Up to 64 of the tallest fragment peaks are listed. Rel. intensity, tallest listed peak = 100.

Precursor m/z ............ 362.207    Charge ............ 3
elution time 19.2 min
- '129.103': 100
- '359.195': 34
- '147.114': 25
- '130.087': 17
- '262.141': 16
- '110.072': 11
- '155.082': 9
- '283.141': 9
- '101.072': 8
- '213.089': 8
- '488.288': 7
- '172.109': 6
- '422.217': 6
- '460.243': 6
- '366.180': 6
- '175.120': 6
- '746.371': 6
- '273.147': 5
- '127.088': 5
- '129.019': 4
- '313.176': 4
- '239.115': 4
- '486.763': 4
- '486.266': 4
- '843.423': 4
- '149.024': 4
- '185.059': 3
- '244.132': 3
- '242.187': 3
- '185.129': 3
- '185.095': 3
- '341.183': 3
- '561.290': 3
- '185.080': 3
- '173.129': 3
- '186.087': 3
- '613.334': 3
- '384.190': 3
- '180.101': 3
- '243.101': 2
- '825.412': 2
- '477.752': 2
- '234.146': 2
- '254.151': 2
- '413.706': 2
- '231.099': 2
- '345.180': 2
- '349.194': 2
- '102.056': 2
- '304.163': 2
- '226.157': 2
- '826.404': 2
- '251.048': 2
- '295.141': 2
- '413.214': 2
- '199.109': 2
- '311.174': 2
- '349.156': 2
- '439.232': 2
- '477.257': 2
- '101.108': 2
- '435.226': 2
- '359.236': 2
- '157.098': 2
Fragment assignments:
* 147.11 = y_1 +K
* 262.14 = y_2 +D
* 359.20 = y_3 +P
* 180.10 = y_3(2+)
* 460.24 = y_4 +T
* 561.29 = y_5 +T
* 345.18 = y_6(2+) +Q
* 746.37 = y_7 +G
* 843.42 = y_8 +P
* 422.22 = y_8(2+)
* 486.27 = y_9(2+) +K
* 242.19 = b_2 +IK
* 129.10 = y_1-H2O
* 130.09 = y_1-NH3
* 244.13 = y_2-H2O
* 341.18 = y_3-H2O
* 825.41 = y_8-H2O
* 826.40 = y_8-NH3
* 413.21 = y_8-H2O(2+)
* 413.71 = y_8-NH3(2+)
* 477.26 = y_9-H2O(2+)
* 477.75 = y_9-NH3(2+)
* 254.15 = b_5-NH3(2+)
* 283.14 = internal PGQ
* 384.19 = internal PGQT
* 101.07 = Imm-Q
* 101.11 = Imm-K
* 486.76 = y_9(2+)+i
Call: IKPGQTTPDK [confident, 99%]
Formula: C47H81N13O16 | Calculated monoisotopic mass: 1083.5924 Da | From protein: Uncharacterized protein (CAALFM_C200400CA, A0A1D8PG37) | Residues: 149-158 | Measured neutral mass: 1083.599 Da

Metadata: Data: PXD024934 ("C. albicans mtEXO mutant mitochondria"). The biological source of the sample is Candida albicans. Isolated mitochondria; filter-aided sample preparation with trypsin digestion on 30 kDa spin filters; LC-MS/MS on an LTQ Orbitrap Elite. The peptides result from digestion with trypsin. Tandem mass spectra were obtained on LTQ Orbitrap Elite by means of HCD fragmentation.